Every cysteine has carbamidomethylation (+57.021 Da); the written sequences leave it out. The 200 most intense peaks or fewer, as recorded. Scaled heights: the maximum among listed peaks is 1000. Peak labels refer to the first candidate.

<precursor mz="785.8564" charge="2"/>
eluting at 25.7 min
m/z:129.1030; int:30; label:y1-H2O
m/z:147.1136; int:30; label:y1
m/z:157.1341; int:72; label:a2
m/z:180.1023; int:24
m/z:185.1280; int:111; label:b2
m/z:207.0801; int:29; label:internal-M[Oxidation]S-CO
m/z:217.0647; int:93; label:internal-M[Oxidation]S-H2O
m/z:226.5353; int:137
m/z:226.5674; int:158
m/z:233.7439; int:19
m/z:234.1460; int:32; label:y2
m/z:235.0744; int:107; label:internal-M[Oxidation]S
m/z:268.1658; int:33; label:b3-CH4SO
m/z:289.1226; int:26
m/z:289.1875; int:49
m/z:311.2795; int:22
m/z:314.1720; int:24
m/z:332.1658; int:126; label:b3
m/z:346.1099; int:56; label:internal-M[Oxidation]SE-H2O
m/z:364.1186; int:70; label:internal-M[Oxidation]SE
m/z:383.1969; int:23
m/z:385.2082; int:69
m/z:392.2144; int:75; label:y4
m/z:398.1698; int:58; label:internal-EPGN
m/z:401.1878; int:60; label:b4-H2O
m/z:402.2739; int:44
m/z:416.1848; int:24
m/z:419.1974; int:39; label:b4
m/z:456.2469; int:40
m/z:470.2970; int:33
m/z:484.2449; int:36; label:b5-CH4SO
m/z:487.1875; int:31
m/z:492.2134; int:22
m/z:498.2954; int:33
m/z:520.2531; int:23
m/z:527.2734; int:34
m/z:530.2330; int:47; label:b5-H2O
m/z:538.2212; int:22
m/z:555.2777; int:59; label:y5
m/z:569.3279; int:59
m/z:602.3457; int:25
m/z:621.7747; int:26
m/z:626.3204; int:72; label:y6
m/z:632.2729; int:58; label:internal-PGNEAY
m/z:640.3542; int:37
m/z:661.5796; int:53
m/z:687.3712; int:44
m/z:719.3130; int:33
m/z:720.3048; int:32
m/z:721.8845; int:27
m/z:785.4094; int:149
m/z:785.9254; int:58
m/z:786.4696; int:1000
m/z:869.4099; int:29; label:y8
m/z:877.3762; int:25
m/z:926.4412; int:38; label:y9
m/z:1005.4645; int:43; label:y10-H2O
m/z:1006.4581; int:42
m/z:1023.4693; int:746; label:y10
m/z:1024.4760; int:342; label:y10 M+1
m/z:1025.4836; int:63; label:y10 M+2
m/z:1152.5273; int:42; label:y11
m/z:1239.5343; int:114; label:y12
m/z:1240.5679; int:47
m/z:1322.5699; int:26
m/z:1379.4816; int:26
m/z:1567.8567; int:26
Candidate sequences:
- ALM[Oxidation]SEPGNEAYSASK (near certain)
Mods: oxidation on M3
Elemental formula: C65H103N17O26S
Precursor error: +0.1 ppm
Matched intensity: 51%
Backbone bonds with an ion: 11 of 14
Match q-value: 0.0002
From protein: Short-chain dehydrogenase (Ferpe_0485, H9UAT0)
Taxon: Fervidobacterium pennivorans
Stretches of unproven order: A1-L2, N8-E9, S12-A13

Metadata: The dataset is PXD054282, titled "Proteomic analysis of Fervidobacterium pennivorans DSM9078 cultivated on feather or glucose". The sample originates from Fervidobacterium pennivorans DSM 9078. Recorded for this sample: strain: DSM 9078; genome: CP003260. Cleaved with trypsin. The instrument in this experiment was Orbitrap Exploris 480.